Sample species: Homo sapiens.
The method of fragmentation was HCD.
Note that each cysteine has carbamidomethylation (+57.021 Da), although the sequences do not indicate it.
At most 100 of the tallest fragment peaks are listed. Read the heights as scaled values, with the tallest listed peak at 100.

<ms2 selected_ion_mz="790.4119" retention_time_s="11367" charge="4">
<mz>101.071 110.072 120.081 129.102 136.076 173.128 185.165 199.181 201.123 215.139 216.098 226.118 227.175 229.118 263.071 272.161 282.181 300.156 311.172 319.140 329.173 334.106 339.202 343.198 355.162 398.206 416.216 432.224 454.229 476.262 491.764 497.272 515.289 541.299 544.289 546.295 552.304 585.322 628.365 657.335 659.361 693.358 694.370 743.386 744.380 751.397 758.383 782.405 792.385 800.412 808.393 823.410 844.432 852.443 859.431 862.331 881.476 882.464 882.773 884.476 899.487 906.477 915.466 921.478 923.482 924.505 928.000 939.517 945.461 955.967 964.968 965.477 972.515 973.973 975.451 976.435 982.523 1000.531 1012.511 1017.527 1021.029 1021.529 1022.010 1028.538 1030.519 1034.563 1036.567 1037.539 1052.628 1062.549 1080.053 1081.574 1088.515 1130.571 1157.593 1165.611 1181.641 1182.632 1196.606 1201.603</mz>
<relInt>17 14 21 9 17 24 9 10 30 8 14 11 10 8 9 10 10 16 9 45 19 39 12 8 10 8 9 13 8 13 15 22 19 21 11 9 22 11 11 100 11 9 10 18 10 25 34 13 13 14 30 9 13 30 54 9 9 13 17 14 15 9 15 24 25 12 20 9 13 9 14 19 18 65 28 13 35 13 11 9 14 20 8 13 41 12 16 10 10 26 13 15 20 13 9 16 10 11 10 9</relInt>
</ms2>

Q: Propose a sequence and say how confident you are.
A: LSQSVIDGVTVLGGQFHDYGLLTTPQLHY [99%]

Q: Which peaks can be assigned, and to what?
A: imm(Q) at 101.07 | imm(H) at 110.07 | imm(F) at 120.08 | imm(Y) at 136.08 | a2 at 173.13 | int(LL-CO) at 199.18 | b2 at 201.12 | int(LT) at 215.14 | int(SQ) at 216.10 | int(PQ) at 226.12 | int(LL) at 227.18 | int(ID) at 229.12 | int(TTP) at 300.16 | b3-H2O at 311.17 | y2 at 319.14 | y5²⁺ at 329.17 | int(PQL) at 339.20 | b4-H2O at 398.21 | b4 at 416.22 | y3 at 432.22 | int(PQLH) at 476.26 | b5-H2O at 497.27 | b5 at 515.29 | b6 at 628.37 | y5 at 657.34 | b7 at 743.39 | y6 at 758.38 | b8-H2O at 782.41 | b8 at 800.41 | y23³⁺ at 844.43 | y7 at 859.43 | b9-H2O at 881.48 | b9-NH3 at 882.46 | b9 at 899.49 | y16²⁺ at 945.46 | y17-H2O²⁺ at 964.97 | y17-H2O²⁺ 13C at 965.48 | y8 at 972.52 | y17²⁺ at 973.97 | b10-H2O at 982.52 | b10 at 1000.53 | y18-NH3²⁺ at 1022.01 | y18²⁺ at 1030.52 | y19²⁺ at 1080.05 | y20²⁺ at 1130.57

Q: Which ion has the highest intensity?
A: The m/z 657.335 peak is y5, meaning the last 5 residues (PQLHY), charge 1+.

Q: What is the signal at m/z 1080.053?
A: The peak at m/z 1080.053 belongs to y19²⁺, i.e. the last 19 residues (VLGGQFHDYGLLTTPQLHY), charge 2+.